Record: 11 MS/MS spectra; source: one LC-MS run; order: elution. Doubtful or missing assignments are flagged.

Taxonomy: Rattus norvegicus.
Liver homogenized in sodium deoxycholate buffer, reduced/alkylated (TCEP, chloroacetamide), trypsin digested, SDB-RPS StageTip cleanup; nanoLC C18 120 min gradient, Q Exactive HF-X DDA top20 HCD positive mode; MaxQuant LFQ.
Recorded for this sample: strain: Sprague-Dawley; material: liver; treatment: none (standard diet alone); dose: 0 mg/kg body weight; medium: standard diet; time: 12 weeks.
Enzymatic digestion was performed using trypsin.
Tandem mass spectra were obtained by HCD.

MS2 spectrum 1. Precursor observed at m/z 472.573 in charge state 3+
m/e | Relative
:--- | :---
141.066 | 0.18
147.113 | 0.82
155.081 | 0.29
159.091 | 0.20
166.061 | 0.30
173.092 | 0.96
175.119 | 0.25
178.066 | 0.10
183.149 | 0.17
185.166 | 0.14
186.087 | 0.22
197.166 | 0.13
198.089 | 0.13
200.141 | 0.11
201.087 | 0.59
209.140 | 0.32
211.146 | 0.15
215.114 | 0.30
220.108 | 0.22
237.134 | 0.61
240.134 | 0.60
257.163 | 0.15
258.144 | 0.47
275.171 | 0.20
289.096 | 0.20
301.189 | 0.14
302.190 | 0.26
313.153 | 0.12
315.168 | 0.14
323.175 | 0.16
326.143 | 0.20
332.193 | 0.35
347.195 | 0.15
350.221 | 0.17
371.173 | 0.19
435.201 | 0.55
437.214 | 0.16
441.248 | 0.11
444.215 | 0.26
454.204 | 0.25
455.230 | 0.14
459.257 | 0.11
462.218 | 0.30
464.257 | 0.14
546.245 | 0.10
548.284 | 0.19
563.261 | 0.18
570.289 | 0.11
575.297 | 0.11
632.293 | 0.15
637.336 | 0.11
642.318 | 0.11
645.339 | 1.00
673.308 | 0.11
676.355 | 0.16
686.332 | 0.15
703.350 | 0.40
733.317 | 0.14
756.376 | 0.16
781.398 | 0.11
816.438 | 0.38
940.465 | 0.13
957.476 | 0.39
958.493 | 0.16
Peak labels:
147.113: y1 +K
275.171: y2 +Q
435.201: y3 +C(+57.02)
548.284: y4 +I
645.339: y5 +P
323.175: y5 2+
957.476: y8 +PSQ
201.087: b2 +AE
257.163: y2-H2O
258.144: y2-NH3
756.376: y6-NH3
940.465: y8-NH3
173.092: a2
371.173: int. PIC(+57.02)
441.248: int. KPSQ
Best candidate: AEEKPSQPIC(+57.02)QK isolated at M+1 (prob. 99%)
Bond coverage: 7 of 11
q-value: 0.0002
Precursor neutral mass: 1414.697 Da (M+1 peak)

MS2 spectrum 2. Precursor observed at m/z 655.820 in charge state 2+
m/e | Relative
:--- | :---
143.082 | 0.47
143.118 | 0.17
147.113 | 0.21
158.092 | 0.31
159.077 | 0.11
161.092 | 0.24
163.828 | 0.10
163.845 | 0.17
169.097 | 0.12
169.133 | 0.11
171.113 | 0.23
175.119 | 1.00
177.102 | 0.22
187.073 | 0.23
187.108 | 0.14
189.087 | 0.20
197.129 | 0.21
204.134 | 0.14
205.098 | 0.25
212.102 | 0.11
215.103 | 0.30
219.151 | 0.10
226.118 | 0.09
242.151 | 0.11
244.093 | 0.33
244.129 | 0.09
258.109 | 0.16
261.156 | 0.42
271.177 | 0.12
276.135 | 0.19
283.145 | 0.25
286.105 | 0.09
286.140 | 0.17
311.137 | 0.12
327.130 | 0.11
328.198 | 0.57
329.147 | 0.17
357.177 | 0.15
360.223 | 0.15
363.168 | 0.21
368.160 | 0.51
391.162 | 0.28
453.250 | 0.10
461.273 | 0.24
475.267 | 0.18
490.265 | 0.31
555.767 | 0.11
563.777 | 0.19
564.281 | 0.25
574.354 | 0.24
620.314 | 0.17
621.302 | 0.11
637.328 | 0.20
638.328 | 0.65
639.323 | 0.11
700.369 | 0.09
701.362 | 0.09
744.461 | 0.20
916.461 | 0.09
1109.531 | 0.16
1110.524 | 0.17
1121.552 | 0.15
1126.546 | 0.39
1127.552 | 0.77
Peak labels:
147.113: y1 +K
261.156: y2 +N
360.223: y3 +V
461.273: y4 +T
574.354: y5 +L
744.461: y7 +GL
1121.552: y10 +DDM(+15.99)
189.087: b2 +TS
244.129: y2-NH3
286.105: b3-H2O
161.092: a2
Best candidate: TSDDM(+15.99)GLLTVNK isolated at M+1 (prob. 99%)
Bond coverage: 7 of 11
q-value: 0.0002
Precursor neutral mass: 1309.625 Da (M+1 peak)

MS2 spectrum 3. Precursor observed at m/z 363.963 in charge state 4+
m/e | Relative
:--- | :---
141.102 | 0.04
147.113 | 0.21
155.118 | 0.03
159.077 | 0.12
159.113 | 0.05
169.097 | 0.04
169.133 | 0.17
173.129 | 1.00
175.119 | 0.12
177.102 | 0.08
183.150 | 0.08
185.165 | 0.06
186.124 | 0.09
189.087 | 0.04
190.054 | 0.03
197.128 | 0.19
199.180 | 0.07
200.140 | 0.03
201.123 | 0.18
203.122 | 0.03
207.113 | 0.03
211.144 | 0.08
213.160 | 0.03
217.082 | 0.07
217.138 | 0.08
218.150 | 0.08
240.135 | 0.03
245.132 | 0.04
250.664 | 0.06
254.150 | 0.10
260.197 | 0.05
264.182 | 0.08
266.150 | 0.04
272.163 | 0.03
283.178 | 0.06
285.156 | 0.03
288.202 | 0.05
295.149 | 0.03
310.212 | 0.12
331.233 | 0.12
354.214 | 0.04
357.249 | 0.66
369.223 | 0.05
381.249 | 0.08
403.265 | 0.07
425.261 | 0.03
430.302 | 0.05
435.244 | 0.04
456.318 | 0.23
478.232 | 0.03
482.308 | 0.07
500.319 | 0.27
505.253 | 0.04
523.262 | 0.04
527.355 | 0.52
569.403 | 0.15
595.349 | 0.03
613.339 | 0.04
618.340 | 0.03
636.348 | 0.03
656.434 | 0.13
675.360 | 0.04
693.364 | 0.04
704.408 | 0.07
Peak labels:
147.113: y1 +K
218.150: y2 +A
403.265: y3 +K(+57.02)
500.319: y4 +P
250.664: y4 2+
704.408: y6 +GF
523.262: b5
636.348: b6 +I
618.340: b11 2+
200.140: y2-H2O
201.123: y2-NH3
482.308: y4-H2O
505.253: b5-H2O
Best candidate: LQHGSILGFPK(+57.02)AK (prob. 90%)
Bond coverage: 7 of 12
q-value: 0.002
Precursor neutral mass: 1451.823 Da

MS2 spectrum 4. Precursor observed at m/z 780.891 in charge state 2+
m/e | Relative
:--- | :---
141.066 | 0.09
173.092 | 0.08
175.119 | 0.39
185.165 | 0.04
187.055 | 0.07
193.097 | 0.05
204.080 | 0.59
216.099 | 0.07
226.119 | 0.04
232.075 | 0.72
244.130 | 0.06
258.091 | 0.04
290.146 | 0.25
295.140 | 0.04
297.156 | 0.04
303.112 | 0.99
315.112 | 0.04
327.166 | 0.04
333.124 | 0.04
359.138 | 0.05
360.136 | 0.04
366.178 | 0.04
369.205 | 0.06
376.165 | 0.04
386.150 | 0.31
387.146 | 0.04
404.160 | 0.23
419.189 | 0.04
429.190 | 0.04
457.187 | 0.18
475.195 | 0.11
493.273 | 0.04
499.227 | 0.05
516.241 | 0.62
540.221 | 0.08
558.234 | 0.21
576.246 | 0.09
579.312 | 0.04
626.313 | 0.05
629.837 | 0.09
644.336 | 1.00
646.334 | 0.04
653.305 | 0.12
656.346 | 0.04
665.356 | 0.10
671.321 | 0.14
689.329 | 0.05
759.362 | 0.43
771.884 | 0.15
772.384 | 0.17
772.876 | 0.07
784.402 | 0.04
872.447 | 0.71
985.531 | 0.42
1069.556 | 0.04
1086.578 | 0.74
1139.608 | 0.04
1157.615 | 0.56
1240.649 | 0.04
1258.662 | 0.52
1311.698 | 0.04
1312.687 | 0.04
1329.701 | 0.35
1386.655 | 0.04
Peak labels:
175.119: y1 +R
290.146: y2 +D
419.189: y3 +E
516.241: y4 +P
644.336: y5 +K
759.362: y6 +D
872.447: y7 +L
985.531: y8 +I
493.273: y8 2+
1086.578: y9 +T
1157.615: y10 +A
579.312: y10 2+
1258.662: y11 +T
629.837: y11 2+
1329.701: y12 +A
665.356: y12 2+
232.075: b2 +C(+57.02)A
303.112: b3 +A
404.160: b4 +T
475.195: b5 +A
576.246: b6 +T
689.329: b7 +I
1386.655: b13
1069.556: y9-NH3
1139.608: y10-H2O
1240.649: y11-H2O
1311.698: y12-H2O
656.346: y12-H2O 2+
386.150: b4-H2O
457.187: b5-H2O
558.234: b6-H2O
671.321: b7-H2O
784.402: b8-H2O
204.080: a2
376.165: a4
771.884: precursor-H2O 2+
173.092: int. AT
244.130: int. DK
772.384: precursor-H2O 2+ isotope
Best candidate: C(+57.02)AATATILDKPEDR (prob. 99%)
Bond coverage: 12 of 13
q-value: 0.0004
Precursor neutral mass: 1559.767 Da
Cleavage: one end was not made by the enzyme

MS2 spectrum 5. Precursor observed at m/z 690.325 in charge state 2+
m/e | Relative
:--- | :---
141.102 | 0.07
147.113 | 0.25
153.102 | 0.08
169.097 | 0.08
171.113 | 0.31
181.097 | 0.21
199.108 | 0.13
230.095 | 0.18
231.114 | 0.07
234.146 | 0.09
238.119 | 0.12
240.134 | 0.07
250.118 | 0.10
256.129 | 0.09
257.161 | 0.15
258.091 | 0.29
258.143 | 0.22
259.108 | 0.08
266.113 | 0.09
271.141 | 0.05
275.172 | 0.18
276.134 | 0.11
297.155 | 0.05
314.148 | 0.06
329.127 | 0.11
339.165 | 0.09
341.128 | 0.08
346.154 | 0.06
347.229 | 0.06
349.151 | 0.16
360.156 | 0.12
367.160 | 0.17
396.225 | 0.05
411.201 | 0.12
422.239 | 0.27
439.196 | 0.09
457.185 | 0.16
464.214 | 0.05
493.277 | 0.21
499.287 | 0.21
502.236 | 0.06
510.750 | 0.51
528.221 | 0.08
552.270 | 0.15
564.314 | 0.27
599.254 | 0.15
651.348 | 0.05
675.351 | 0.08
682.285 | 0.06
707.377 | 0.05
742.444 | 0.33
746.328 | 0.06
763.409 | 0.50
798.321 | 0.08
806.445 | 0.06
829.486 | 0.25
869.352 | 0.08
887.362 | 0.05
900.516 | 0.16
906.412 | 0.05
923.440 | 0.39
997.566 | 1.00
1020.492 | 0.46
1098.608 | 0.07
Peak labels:
147.113: y1 +K
275.172: y2 +Q
422.239: y3 +F
493.277: y4 +A
564.314: y5 +A
763.409: y7 +AQ
923.440: y8 +C(+57.02)
1020.492: y9 +P
510.750: y9 2+
259.108: b2 +(-18.01)-EF
360.156: b3 +T
257.161: y2-H2O
258.143: y2-NH3
675.351: y6-NH3
906.412: y8-NH3
502.236: y9-NH3 2+
552.270: y10-H2O 2+
439.196: b4-H2O
798.321: b7-H2O
231.114: a2
171.113: int. TP-CO
181.097: int. TP-H2O
199.108: int. TP
230.095: int. PC(+57.02)-CO
258.091: int. PC(+57.02)
271.141: int. AQA
276.134: int. FQ
329.127: int. PC(+57.02)A
457.185: int. PC(+57.02)AQ
528.221: int. PC(+57.02)AQA
Best candidate: (-18.01)-EFTPC(+57.02)AQAAFQK (prob. 70%) / other (prob. 30%)
Precursor neutral mass: 1378.635 Da

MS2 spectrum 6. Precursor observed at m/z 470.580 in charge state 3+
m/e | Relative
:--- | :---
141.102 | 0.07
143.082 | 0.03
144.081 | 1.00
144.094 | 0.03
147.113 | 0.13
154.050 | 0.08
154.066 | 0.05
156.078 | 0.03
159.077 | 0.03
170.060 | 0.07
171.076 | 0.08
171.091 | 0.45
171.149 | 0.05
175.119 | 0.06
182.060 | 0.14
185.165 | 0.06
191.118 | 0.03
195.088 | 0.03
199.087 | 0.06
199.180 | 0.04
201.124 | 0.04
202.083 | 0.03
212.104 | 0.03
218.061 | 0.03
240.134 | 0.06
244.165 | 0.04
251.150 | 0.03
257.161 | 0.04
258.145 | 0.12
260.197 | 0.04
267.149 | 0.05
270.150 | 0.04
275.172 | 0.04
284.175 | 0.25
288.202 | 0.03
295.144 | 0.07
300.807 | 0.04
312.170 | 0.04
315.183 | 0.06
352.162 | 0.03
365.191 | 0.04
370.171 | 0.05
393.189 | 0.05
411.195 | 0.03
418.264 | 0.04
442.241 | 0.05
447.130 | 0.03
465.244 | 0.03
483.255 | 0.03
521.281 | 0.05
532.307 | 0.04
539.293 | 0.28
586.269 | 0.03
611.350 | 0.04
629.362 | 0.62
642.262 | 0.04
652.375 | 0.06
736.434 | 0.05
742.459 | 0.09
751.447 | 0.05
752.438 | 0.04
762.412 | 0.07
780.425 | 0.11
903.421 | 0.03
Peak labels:
147.113: y1 +K
284.175: y2 +H
442.241: y4 +GT
539.293: y5 +P
270.150: y5 2+
652.375: y6 +L
751.447: y7 +V
447.130: b4
521.281: y5-H2O
202.083: a2
Best candidate: NN(+0.98)GC(+57.02)LVVLPGTHK (prob. 85%) / N(+0.98)NGC(+57.02)LVVLPGTHK (prob. 15%)
Localization is not certain.
Bond coverage: 7 of 12
Precursor neutral mass: 1408.718 Da

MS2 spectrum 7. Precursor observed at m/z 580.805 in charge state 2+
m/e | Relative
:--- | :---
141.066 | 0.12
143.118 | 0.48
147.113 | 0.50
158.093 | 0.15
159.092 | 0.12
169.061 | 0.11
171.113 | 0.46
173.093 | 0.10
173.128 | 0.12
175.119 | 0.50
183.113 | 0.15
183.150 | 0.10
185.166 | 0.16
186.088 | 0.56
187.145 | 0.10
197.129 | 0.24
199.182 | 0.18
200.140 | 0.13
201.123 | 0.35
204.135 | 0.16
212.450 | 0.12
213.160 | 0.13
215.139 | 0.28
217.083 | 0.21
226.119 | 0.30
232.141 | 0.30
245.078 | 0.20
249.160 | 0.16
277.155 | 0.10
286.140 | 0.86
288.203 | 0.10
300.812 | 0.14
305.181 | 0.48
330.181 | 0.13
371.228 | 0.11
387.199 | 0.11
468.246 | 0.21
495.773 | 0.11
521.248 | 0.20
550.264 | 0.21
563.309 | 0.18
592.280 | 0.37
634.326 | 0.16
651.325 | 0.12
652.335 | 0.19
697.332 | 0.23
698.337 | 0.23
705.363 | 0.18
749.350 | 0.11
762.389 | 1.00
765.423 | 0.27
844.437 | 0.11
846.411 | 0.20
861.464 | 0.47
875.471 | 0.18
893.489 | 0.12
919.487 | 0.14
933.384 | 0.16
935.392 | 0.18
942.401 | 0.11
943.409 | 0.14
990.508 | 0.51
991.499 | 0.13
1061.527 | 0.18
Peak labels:
175.119: y1 +R
232.141: y2 +G
521.248: y4 +AW(+31.99)
592.280: y5 +A
705.363: y6 +L
762.389: y7 +G
875.471: y8 +I
990.508: y9 +D
1061.527: y10 +A
171.113: b2 +VA
286.140: b3 +D
158.093: y1-NH3
143.118: a2
159.092: Imm-W
Best candidate: VADIGLAAW(+31.99)GR (prob. 90%)
Bond coverage: 9 of 10
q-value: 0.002
Precursor neutral mass: 1159.595 Da

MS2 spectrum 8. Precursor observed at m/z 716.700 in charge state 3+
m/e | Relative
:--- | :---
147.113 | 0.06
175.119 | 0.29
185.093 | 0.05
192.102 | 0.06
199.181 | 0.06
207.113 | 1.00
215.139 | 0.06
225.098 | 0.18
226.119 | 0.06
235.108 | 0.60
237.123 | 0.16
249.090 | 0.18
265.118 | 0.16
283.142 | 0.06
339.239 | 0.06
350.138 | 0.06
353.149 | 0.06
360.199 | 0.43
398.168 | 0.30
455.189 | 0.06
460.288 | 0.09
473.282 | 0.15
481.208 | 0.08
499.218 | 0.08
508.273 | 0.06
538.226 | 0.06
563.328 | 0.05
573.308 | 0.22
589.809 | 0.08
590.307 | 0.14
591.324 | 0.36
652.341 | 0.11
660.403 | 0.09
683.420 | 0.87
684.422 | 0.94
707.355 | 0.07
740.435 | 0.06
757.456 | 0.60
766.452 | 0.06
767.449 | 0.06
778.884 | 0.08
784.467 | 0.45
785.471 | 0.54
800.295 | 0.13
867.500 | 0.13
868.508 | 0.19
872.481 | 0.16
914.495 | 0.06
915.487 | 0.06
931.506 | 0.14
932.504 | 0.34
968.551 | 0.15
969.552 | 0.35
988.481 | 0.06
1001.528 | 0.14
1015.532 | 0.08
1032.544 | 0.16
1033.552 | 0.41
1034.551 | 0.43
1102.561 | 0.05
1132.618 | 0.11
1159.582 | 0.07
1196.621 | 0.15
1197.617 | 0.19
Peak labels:
175.119: y1 +R
460.288: y4 +TAL
660.403: y6 +SL
757.456: y7 +P
872.481: y8 +D
1001.528: y9 +E
1102.561: y10 +T
1159.582: y11 +G
778.884: y16 2+
225.098: b2 +HS
591.324: b6
988.481: b11
740.435: y7-NH3
573.308: b6-H2O
563.328: a6
Best candidate: HSPLGVPGAGDGTEDPSLTALR isolated at M+1 (prob. 90%)
Bond coverage: 10 of 21
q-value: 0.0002
Precursor neutral mass: 2147.078 Da (M+1 peak)

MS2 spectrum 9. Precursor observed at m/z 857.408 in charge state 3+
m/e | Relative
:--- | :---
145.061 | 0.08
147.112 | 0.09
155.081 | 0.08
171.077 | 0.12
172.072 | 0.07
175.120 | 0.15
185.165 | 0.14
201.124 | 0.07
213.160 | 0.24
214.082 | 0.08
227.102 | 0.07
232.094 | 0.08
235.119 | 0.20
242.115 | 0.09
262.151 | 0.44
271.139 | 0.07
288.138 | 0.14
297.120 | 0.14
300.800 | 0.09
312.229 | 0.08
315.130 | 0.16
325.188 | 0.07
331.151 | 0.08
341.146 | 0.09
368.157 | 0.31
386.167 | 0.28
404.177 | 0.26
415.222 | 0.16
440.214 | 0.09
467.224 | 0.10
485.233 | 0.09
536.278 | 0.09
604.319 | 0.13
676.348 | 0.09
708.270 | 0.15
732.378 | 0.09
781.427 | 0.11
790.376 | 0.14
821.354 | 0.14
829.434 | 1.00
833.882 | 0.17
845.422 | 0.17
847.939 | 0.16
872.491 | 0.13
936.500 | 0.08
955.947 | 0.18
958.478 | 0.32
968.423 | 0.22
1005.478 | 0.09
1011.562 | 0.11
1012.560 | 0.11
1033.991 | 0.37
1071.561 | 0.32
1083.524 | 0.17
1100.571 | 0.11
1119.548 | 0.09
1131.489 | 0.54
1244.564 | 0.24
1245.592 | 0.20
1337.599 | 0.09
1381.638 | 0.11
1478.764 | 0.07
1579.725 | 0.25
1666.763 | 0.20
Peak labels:
175.120: y1 +R
262.151: y2 +S
708.270: y6
821.354: y7 +I
968.423: y8 +F
1131.489: y9 +Y
1244.564: y10 +I
1381.638: y11 +H
1579.725: y13 +PT
1666.763: y14 +S
833.882: y14 2+
955.947: y16 2+ +MI
1005.478: y17 2+ +V
1033.991: y18 2+ +G
1083.524: y19 2+ +V
145.061: b2 +SG
232.094: b3 +S
404.177: b5 +TA
790.376: b9
214.082: b3-H2O
315.130: b4-H2O
386.167: b5-H2O
485.233: b6-H2O
201.124: int. IS
288.138: int. GVM
Best candidate: SGSTAVGVMISPTHIYFINC(+57.02)GDSR isolated at M+1 (prob. 99%)
Bond coverage: 17 of 23
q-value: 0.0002
Precursor neutral mass: 2569.202 Da (M+1 peak)

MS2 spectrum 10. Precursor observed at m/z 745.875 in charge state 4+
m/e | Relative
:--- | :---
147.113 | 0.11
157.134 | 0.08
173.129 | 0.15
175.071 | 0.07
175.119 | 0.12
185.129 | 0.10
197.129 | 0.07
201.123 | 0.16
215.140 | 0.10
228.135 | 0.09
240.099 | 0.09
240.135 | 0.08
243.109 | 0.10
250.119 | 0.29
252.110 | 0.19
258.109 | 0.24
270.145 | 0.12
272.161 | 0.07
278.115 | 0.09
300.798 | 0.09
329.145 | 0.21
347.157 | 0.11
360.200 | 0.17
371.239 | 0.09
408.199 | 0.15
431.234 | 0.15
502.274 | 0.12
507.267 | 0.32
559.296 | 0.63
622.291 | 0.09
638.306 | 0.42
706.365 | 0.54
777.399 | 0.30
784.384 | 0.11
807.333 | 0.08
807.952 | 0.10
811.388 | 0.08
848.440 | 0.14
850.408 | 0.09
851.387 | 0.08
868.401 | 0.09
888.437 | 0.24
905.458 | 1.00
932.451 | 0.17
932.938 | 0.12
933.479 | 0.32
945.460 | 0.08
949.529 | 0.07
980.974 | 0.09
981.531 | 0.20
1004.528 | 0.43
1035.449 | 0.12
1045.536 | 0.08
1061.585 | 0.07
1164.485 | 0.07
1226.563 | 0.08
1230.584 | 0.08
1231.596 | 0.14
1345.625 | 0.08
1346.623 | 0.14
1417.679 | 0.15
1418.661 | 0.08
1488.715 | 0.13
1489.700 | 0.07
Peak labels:
175.119: y1 +R
360.200: y3 +GQ
431.234: y4 +A
502.274: y5 +A
559.296: y6 +G
706.365: y7 +F
777.399: y8 +A
848.440: y9 +A
905.458: y10 +G
1004.528: y11 +V
252.110: b2 +NH
408.199: b4 +GV
507.267: b5 +V
638.306: b6 +M
811.388: b15 2+
868.401: b16 2+ +N
888.437: y10-NH3
1231.596: b24-NH3 2+
197.129: int. TL-H2O
215.140: int. TL
228.135: int. LN
243.109: int. NQ
Best candidate: NHGVVMPDANKEN(+0.98)TLNQLVGAAFGAAGQR (prob. 45%) / NHGVVMPDAN(+0.98)KENTLNQLVGAAFGAAGQR (prob. 40%) / NHGVVMPDANKENTLN(+0.98)QLVGAAFGAAGQR (prob. 5%)
Localization is not certain.
Precursor neutral mass: 2979.471 Da

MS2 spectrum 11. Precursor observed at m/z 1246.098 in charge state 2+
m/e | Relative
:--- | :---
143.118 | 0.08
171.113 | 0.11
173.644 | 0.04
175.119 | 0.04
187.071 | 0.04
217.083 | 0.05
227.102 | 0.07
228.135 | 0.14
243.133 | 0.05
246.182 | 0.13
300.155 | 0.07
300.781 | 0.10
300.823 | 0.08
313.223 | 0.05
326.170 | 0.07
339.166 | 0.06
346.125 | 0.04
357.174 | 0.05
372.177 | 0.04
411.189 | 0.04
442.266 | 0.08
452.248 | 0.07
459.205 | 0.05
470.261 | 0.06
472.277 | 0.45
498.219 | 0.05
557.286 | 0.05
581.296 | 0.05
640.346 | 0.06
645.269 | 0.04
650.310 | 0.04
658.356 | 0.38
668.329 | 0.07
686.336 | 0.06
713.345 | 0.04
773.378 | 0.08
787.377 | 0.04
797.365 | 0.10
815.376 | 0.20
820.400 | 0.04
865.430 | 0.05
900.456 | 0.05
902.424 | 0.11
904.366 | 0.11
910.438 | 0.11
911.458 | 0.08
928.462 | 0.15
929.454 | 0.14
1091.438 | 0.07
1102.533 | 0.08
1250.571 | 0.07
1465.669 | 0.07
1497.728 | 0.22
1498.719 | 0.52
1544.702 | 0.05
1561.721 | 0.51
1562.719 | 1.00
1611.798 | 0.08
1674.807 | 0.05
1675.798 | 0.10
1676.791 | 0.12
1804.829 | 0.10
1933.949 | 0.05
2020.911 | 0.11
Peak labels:
246.182: y2 +VK
472.277: y4 +PE
658.356: y5 +W
773.378: y6 +D
902.424: y7 +E
1102.533: y9 +SI
1561.721: y13
1674.807: y14 +L
171.113: b2 +GL
228.135: b3 +G
470.261: b5 +LE
686.336: b7 +SE
815.376: b8 +E
928.462: b9 +L
640.346: y5-H2O
1497.728: y13-CH4SO
1544.702: y13-NH3
452.248: b5-H2O
668.329: b7-H2O
797.365: b8-H2O
143.118: a2
442.266: a5
217.083: int. ES
227.102: int. PE
243.133: int. LE
300.155: int. GLE
326.170: int. PEV
346.125: int. ESE
372.177: int. EEL
459.205: int. LESE
1562.719: y13 isotope
1675.798: y14 isotope
1676.791: y14 2nd isotope
Best candidate: GLGLESEELPSQM(+15.99)SIEDWPEVK isolated at M+2 (prob. 50%) / GLGLESEELPSQ(+0.98)M(+15.99)SIEDWPEVK isolated at M+1 (prob. 45%)
The extra dalton could be deamidation or an isotope peak.
Precursor neutral mass: 2490.181 Da (M+2 peak)